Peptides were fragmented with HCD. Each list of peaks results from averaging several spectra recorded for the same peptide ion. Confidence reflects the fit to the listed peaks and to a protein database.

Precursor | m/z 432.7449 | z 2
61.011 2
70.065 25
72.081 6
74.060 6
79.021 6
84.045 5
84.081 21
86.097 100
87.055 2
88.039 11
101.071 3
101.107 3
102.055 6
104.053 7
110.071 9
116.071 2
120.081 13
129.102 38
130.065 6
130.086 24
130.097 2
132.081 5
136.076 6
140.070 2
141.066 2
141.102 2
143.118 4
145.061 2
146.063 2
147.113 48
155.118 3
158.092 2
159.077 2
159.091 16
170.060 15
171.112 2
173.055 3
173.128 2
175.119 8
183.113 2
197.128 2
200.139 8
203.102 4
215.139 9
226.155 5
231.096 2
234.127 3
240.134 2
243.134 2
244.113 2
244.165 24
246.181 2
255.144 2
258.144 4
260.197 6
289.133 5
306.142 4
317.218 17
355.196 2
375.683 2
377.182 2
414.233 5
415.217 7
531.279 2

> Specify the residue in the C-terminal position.
Lysine (K).

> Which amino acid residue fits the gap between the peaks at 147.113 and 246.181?
Gap 99.068: valine (V), residue mass 99.068.

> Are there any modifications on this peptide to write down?
No, none to report.

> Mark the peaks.
m/z 147.113: y1 +K
m/z 246.181: y2 +V
m/z 317.218: y3 +A
m/z 243.134: b2 +LE
m/z 129.102: y1-H2O
m/z 130.086: y1-NH3
m/z 215.139: a2
m/z 141.066: int SA-H2O
m/z 143.118: int AV-CO
m/z 159.077: int SA
m/z 171.112: int AV
m/z 306.142: int SAF
m/z 377.182: int SAFA
m/z 72.081: immonium V
m/z 84.045: immonium E-H2O
m/z 84.081: immonium K-NH3
m/z 86.097: immonium L/I
m/z 101.107: immonium K
m/z 102.055: immonium E
m/z 120.081: immonium F

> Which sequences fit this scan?
LESAFAVK - very strong

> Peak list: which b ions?
b2.

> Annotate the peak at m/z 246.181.
m/z 246.181 is y2: the last 2 residues (VK), charge 1+.